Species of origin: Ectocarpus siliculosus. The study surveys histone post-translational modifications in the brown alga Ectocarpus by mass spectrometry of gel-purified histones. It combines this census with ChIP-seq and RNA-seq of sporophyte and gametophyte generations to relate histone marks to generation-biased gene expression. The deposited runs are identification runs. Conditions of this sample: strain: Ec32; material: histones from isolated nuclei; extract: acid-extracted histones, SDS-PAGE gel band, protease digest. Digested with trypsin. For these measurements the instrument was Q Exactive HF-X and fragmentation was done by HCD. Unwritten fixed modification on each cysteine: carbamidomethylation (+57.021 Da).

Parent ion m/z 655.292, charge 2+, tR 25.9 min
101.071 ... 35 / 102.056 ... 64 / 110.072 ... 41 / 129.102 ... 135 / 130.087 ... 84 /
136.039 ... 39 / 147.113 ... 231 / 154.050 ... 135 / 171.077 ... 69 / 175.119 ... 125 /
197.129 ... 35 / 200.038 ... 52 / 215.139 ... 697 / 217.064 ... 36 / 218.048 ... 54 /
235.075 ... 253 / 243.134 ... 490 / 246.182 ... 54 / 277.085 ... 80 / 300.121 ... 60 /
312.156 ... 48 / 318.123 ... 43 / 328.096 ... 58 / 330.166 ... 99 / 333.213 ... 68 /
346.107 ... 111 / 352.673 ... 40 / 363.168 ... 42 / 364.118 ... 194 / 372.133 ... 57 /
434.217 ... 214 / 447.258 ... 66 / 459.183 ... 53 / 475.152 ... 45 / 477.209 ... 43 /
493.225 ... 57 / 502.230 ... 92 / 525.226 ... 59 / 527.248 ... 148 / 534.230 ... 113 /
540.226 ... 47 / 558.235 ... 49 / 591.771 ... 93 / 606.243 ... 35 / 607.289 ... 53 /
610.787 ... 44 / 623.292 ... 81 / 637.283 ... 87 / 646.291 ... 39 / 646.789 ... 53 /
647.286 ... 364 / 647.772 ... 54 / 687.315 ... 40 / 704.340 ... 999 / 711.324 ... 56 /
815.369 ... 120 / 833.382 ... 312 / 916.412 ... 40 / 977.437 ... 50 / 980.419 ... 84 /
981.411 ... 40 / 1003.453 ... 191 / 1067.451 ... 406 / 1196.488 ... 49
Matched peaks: {"y1 +K": 147.113, "y2 +V": 246.182, "y3 +S": 333.213, "y4 +N": 447.258, "y5 +C": 607.289, "y6 +P": 704.340, "y6²⁺": 352.673, "y7 +E": 833.382, "y8 +M[Oxidation]": 980.419, "y9 +S": 1067.451, "y9²⁺": 534.230, "y10 +E": 1196.488, "b2 +LE": 243.134, "b3 +S": 330.166, "b5 +M[Oxidation]E": 606.243, "y1-H2O": 129.102, "y1-NH3": 130.087, "y6-NH3": 687.315, "y7-H2O": 815.369, "y9-CH4SO": 1003.453, "y9-CH4SO²⁺": 502.230, "y9-H2O²⁺": 525.226, "b3-H2O": 312.156, "a2": 215.139, "prec-CH4SO²⁺": 623.292, "prec-H2O²⁺": 646.291, "internal-SM[Oxidation]-H2O": 217.064, "internal-SM[Oxidation]": 235.075, "internal-M[Oxidation]E": 277.085, "internal-ESM[Oxidation]-H2O": 346.107, "internal-ESM[Oxidation]": 364.118, "internal-PCN": 372.133, "internal-PCNSV": 558.235, "immonium E": 102.056, "prec-H2O²⁺ isotope": 646.789}
Candidate: LESM[Oxidation]EPCNSVK, probability 99%
Elemental formula: C52H88N14O21S2 | Monoisotopic mass: 1308.5690 Da | Share of listed intensity explained: 72% | Bond coverage: 10 of 10 | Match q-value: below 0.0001 | From protein: Cysteine synthase (CYS, D7G5F6)